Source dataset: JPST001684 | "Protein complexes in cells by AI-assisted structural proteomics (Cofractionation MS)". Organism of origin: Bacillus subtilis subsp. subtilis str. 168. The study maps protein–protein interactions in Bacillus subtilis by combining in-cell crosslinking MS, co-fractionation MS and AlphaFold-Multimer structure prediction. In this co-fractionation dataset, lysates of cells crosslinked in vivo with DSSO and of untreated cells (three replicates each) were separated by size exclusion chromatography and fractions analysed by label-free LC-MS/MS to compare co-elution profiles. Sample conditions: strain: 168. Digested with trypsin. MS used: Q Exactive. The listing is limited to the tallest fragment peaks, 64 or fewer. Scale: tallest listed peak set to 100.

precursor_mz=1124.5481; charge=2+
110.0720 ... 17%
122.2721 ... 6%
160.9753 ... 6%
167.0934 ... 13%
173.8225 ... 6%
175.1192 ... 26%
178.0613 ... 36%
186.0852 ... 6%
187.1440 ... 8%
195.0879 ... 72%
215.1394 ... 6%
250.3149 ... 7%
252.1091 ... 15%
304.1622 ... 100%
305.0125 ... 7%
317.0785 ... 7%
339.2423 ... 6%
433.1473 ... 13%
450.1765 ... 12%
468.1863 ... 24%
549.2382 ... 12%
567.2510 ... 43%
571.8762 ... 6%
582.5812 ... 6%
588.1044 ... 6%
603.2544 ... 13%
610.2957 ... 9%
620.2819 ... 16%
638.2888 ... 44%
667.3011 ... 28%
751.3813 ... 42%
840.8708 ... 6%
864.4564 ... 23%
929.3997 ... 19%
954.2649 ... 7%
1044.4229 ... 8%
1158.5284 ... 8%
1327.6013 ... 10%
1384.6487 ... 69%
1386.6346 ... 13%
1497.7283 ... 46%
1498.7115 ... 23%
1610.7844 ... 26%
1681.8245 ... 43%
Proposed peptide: GHGTDVAIIGGLLDFDTFDER (confidence 99%)
PTMs: none
Theoretical neutral mass: 2247.0808 Da
Explained intensity: 78%
Protein match: Probable L-serine dehydratase, beta chain (sdaAB, O34635)
Protein positions: 57-77
Precursor neutral mass: 2247.082 Da
Explained peaks:
| m/z | ion |
|---|---|
| 110.0720 | immonium H |
| 167.0934 | a2 |
| 175.1192 | y1 |
| 195.0879 | b2 |
| 252.1091 | b3 |
| 304.1622 | y2 |
| 450.1765 | b5-18 |
| 468.1863 | b5 |
| 549.2382 | b6-18 |
| 567.2510 | b6 |
| 610.2957 | a7 |
| 620.2819 | b7-18 |
| 638.2888 | b7 |
| 667.3011 | y5 |
| 751.3813 | b8 |
| 864.4564 | b9 |
| 929.3997 | y7 |
| 1044.4229 | y8 |
| 1327.6013 | y11 |
| 1384.6487 | y12 |
| 1497.7283 | y13 |
| 1610.7844 | y14 |
| 1681.8245 | y15 |